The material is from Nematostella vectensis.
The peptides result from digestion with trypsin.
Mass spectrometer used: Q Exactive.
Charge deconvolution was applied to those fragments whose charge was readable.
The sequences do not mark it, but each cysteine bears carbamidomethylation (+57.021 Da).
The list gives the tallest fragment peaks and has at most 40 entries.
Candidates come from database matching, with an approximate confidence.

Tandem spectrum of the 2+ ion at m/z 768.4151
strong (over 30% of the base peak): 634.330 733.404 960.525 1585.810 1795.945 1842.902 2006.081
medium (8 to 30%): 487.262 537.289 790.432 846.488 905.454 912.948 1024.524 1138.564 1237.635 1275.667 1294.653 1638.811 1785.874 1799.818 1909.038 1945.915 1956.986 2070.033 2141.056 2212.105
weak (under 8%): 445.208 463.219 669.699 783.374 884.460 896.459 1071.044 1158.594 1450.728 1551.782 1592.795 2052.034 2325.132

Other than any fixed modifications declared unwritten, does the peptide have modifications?
No, nothing to report.

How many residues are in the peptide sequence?
The peptide has 14 residues.

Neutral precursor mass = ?
Take the m/z, subtract 1.00728, multiply what remains by 2, and you get 1534.816 Da.

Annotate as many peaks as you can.
960.525 = y9, 733.404 = y7, 634.330 = y6, 487.262 = y5, 1275.667 = y12, 846.488 = y8, 445.208 = b4-H2O, 463.219 = b4

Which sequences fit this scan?
LFDSINLVFPSGAR (almost certain, 99%)

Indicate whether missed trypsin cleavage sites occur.
No missed sites.